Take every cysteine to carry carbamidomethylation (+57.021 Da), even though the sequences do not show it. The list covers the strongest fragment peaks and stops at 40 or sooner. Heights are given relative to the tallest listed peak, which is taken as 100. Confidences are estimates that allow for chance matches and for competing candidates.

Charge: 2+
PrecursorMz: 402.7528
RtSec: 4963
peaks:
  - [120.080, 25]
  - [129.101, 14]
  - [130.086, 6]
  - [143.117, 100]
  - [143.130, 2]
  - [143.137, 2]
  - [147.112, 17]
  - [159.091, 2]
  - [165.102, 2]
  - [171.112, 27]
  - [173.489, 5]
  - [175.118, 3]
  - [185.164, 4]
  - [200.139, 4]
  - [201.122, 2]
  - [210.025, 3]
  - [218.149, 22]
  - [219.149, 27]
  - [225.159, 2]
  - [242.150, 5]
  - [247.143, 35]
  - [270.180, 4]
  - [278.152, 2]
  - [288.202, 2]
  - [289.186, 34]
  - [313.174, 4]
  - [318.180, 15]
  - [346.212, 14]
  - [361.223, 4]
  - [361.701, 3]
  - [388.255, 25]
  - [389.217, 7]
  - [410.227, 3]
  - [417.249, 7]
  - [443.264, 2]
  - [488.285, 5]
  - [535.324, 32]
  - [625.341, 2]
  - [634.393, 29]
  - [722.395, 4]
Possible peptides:
- IVGFAAVK - tentative, 50%
- IGVFAAVK - speculative, 25%
- GVFIVAAK - speculative, 10%
Precursor neutral mass: 803.491 Da
Marked peaks, assuming the first:
mz,ion
147.112,y1
388.255,y4
535.324,y5
346.212,y7^2+
270.180,b3
417.249,b4
488.285,b5
129.101,y1-H2O
130.086,y1-NH3
185.164,a2
242.150,internal AAV
389.217,internal FAAV
120.080,imm. F

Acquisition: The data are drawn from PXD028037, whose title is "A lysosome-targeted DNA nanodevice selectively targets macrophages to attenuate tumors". This one is from Mus musculus. Digestion protease: trypsin. Acquisition: HCD on Orbitrap Fusion Lumos.